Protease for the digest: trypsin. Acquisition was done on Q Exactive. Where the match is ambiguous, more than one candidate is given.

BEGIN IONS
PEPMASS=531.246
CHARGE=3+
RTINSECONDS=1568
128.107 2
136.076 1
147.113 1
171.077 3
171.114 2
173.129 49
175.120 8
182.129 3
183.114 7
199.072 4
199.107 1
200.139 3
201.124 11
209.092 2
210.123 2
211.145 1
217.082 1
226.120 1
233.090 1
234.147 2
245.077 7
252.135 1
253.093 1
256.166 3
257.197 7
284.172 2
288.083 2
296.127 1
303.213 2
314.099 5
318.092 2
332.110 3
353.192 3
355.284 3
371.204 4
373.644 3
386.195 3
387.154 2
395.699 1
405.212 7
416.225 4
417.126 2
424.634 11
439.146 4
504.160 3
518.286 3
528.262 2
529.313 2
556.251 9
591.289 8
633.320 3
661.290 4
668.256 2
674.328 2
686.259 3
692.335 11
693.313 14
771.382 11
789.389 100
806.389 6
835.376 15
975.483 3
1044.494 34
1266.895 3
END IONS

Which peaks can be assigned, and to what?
{"147.113": "y1", "234.147": "y2", "371.204": "y3", "591.289": "y5", "692.335": "y6", "789.389": "y7", "975.483": "y9", "201.124": "b2", "353.192": "y3-H2O", "674.328": "y6-H2O", "771.382": "y7-H2O", "386.195": "y7-H2O^2", "183.114": "b2-H2O", "686.259": "b7-H2O", "173.129": "a2", "171.114": "internal-PT-CO", "199.072": "internal-ES-H2O", "199.107": "internal-PT", "217.082": "internal-ES", "245.077": "internal-DE", "288.083": "internal-GDD", "314.099": "internal-DES-H2O", "332.110": "internal-DES", "387.154": "internal-VGDD", "417.126": "internal-GDDE", "556.251": "internal-PTGYH", "136.076": "immonium Y"}

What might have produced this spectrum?
TVGDDESVPTGYHSK
Match confidence: near certain, 99%

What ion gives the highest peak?
The peak at m/z 789.389 is assigned to y7, which represents the last 7 residues (PTGYHSK), charge 1+.

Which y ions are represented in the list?
y1, y2, y3, y5, y6, y7 and y9.

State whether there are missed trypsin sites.
Count: 0.